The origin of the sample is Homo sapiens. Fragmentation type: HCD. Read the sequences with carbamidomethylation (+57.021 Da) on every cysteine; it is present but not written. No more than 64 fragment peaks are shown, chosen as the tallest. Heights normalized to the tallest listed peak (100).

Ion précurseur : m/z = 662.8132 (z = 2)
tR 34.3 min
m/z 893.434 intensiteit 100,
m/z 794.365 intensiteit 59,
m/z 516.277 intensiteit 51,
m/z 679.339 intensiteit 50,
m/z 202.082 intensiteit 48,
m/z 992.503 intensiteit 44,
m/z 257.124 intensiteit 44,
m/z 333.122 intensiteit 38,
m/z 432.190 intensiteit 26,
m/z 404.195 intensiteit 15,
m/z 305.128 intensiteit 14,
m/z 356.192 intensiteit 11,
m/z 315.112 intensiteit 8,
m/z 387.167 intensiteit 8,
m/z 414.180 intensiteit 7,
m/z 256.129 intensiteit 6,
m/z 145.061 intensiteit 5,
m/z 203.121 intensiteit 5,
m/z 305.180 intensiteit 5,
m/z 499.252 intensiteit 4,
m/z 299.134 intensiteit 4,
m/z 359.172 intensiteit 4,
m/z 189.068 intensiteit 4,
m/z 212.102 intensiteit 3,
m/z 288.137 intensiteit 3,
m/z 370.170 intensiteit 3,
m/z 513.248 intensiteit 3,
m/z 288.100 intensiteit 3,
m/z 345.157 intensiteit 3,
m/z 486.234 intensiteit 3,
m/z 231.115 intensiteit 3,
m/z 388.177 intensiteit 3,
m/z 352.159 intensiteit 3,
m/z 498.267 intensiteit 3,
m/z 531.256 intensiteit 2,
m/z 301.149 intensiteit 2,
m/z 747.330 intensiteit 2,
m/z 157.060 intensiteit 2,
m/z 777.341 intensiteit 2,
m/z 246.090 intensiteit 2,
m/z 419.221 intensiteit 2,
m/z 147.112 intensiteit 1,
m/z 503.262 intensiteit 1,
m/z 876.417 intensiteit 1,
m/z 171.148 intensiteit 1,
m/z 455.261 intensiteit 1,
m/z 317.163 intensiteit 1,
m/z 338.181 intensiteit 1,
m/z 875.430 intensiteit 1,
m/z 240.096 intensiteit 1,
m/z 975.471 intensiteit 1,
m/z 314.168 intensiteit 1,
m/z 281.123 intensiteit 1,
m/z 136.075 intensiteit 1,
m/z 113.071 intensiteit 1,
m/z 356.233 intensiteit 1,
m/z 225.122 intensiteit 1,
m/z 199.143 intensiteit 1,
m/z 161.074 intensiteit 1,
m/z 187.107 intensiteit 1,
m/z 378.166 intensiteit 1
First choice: SGGMVVDYPNSAK - high, 99%
Calculated monoisotopic mass: 1323.6129 Da; Precursor mass error: -0.8 ppm; Explained intensity: 84%; Bond coverage: 10 of 12; Species: Homo sapiens
Fragment ions:
m/z 893.434 intensiteit 100 y8,
m/z 794.365 intensiteit 59 y7,
m/z 516.277 intensiteit 51 y5,
m/z 679.339 intensiteit 50 y6,
m/z 202.082 intensiteit 48 b3,
m/z 992.503 intensiteit 44 y9,
m/z 257.124 intensiteit 44 ?,
m/z 333.122 intensiteit 38 b4,
m/z 432.190 intensiteit 26 b5,
m/z 404.195 intensiteit 15 a5,
m/z 305.128 intensiteit 14 a4,
m/z 356.192 intensiteit 11 ?,
m/z 315.112 intensiteit 8 b4-H2O,
m/z 387.167 intensiteit 8 ?,
m/z 414.180 intensiteit 7 b5-H2O,
m/z 256.129 intensiteit 6 ?,
m/z 145.061 intensiteit 5 b2,
m/z 203.121 intensiteit 5 int MV-CO,
m/z 305.180 intensiteit 5 y3,
m/z 499.252 intensiteit 4 y5-NH3,
m/z 299.134 intensiteit 4 int PNS,
m/z 359.172 intensiteit 4 ?,
m/z 189.068 intensiteit 4 int GM,
m/z 212.102 intensiteit 3 int PN,
m/z 288.137 intensiteit 3 int GMV,
m/z 370.170 intensiteit 3 int PNSA,
m/z 513.248 intensiteit 3 b6-H2O,
m/z 288.100 intensiteit 3 ?,
m/z 345.157 intensiteit 3 int GGMV,
m/z 486.234 intensiteit 3 ?,
m/z 231.115 intensiteit 3 int MV,
m/z 388.177 intensiteit 3 ?,
m/z 352.159 intensiteit 3 ?,
m/z 498.267 intensiteit 3 y5-H2O,
m/z 531.256 intensiteit 2 b6,
m/z 301.149 intensiteit 2 ?,
m/z 747.330 intensiteit 2 ?,
m/z 157.060 intensiteit 2 ?,
m/z 777.341 intensiteit 2 y7-NH3,
m/z 246.090 intensiteit 2 int GGM,
m/z 419.221 intensiteit 2 y4,
m/z 147.112 intensiteit 1 y1,
m/z 503.262 intensiteit 1 a6,
m/z 876.417 intensiteit 1 ?,
m/z 171.148 intensiteit 1 int VV-CO,
m/z 455.261 intensiteit 1 ?,
m/z 317.163 intensiteit 1 ?,
m/z 338.181 intensiteit 1 ?,
m/z 875.430 intensiteit 1 y8-H2O,
m/z 240.096 intensiteit 1 ?,
m/z 975.471 intensiteit 1 y9-NH3,
m/z 314.168 intensiteit 1 int VVD,
m/z 281.123 intensiteit 1 int PNS-H2O,
m/z 136.075 intensiteit 1 Y immonium,
m/z 113.071 intensiteit 1 ?,
m/z 356.233 intensiteit 1 ?,
m/z 225.122 intensiteit 1 ?,
m/z 199.143 intensiteit 1 int VV,
m/z 161.074 intensiteit 1 int GM-CO,
m/z 187.107 intensiteit 1 ?,
m/z 378.166 intensiteit 1 int VDY